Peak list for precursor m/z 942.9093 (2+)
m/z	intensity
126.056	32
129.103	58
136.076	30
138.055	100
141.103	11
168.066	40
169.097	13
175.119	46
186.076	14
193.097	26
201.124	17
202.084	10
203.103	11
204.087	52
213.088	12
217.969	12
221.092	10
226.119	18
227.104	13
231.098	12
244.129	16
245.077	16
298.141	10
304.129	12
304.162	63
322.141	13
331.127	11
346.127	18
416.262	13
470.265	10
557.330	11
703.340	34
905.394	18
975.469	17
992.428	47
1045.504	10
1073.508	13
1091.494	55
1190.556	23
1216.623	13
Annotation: [(175.119, "y1"), (304.162, "y2"), (703.340, "y6"), (905.394, "y8"), (992.428, "y9"), (1091.494, "y10"), (1190.556, "y11"), (221.092, "b2"), (322.141, "b3"), (304.129, "b3-18"), (193.097, "a2"), (346.127, "internal-TED"), (136.076, "immonium Y")]
Peptide candidates: {"GYTEDEVVSSDLNGDER": "confident, 99%"}
Modifications: none; Formula: C76H117N21O35; Monoisotopic mass: 1883.8021 Da; Error: +1.0 ppm; Intensity explained: 41%; Termini: one end was not made by the enzyme

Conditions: Experimental condition: material: conidial surface peptides (trypsin shaving); medium: potato dextrose agar. Digestion protease: trypsin. Instrument used: Q Exactive HF.